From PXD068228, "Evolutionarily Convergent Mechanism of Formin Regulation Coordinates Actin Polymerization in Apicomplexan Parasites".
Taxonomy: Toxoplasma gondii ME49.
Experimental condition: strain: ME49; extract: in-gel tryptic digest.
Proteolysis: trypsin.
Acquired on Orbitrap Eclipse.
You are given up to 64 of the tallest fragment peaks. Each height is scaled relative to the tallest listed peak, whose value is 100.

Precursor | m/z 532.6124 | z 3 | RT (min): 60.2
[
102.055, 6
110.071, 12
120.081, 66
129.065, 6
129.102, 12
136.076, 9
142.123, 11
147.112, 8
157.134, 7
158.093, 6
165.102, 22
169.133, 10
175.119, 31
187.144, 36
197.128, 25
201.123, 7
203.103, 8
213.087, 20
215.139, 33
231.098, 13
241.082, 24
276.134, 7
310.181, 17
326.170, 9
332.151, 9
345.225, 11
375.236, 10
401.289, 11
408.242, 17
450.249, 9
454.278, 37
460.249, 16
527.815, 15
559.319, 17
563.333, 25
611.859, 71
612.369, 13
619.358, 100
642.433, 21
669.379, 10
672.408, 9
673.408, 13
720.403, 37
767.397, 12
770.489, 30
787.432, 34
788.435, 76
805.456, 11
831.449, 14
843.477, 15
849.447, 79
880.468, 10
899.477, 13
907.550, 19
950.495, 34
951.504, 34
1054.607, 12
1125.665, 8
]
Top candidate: EEDPAFHQQLLLR (0.99)
Modifications: none; Elemental formula: C71H110N20O22; Calculated mass: 1594.8104 Da; Precursor mass error: +3.1 ppm; Bonds covered: 9 of 12; Protein: Uncharacterized protein (TGME49_203980, S8GE08); Position in protein: 1556-1568; Taxon: Toxoplasma gondii
Peaks accounted for: 175.119 [y_1], 401.289 [y_3], 642.433 [y_5], 770.489 [y_6], 907.550 [y_7], 454.278 [y_7 2+], 1054.607 [y_8], 527.815 [y_8 2+], 1125.665 [y_9], 563.333 [y_9 2+], 611.859 [y_10 2+], 408.242 [y_10 3+], 669.379 [y_11 2+], 158.093 [y_1-NH3], 241.082 [b_2-H2O], 102.055 [a_1], 231.098 [a_2], 110.071 [Imm-H], 120.081 [Imm-F]
Another precursor seems to contribute: LTETPFSLR (2+), giving 215.139 [b_2], 375.236 [y_3], 619.358 [y_5], 720.403 [y_6], 849.447 [y_7], 950.495 [y_8]